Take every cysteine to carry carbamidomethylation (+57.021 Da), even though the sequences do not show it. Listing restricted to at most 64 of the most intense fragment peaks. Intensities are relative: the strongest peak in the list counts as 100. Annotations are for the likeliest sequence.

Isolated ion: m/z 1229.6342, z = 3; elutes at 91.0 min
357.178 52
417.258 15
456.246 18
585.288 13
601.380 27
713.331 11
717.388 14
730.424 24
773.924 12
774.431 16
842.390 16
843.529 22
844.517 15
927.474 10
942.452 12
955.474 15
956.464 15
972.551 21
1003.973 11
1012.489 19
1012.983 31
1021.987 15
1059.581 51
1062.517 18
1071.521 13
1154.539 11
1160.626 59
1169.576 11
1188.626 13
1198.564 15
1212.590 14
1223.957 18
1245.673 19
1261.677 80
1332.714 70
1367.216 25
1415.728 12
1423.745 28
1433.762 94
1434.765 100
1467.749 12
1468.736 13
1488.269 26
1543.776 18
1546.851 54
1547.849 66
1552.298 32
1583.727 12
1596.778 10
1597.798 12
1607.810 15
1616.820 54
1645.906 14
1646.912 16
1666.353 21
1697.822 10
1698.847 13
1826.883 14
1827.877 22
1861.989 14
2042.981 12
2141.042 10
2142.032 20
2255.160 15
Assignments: 357.18 b3, 417.26 y3, 456.25 b4, 585.29 b5, 601.38 y5, 717.39 y13^2, 730.42 y6, 773.92 y14^2, 774.43 y14^2 13C, 842.39 b7, 927.47 a8, 942.45 b16^2, 955.47 b8, 972.55 y8, 1012.49 b18-H2O^2, 1012.98 b18-NH3^2, 1059.58 y9, 1062.52 b19-NH3^2, 1160.63 y10, 1169.58 b21-NH3^2, 1188.63 y22^2, 1198.56 b10, 1223.96 precursor-NH3^3, 1261.68 y11, 1332.71 y12, 1433.76 y13, 1434.77 y13 13C, 1467.75 b12, 1546.85 y14, 1547.85 y14 13C, 1596.78 b13, 1607.81 y29-NH3^2, 1645.91 y15, 1646.91 y15 13C, 1697.82 b14, 1826.88 b15, 1827.88 b15 13C, 2141.04 b19, 2142.03 b19 13C
Putative peptide: LDQVEQELNELRETEGGTVLTATTSELEAINKR [secure]
PTMs: none
Calculated monoisotopic mass: 3685.8646 Da
Error: +4.4 ppm
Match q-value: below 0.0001
Protein's organism: Homo sapiens
Residues whose order the peaks leave open: L1-Q3, Q6-E7, N9-E10, G17-T18, E26-L27, A29-I30, N31-R33

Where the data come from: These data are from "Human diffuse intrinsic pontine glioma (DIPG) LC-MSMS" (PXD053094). In terms of species, the sample is from Homo sapiens. Conditions of this sample: material: anti-Flag immunoprecipitate from whole-cell lysate; extract: Flag affinity pull-down, SDS-PAGE gel bands. The sample was digested using trypsin. Acquisition: HCD on Q Exactive HF.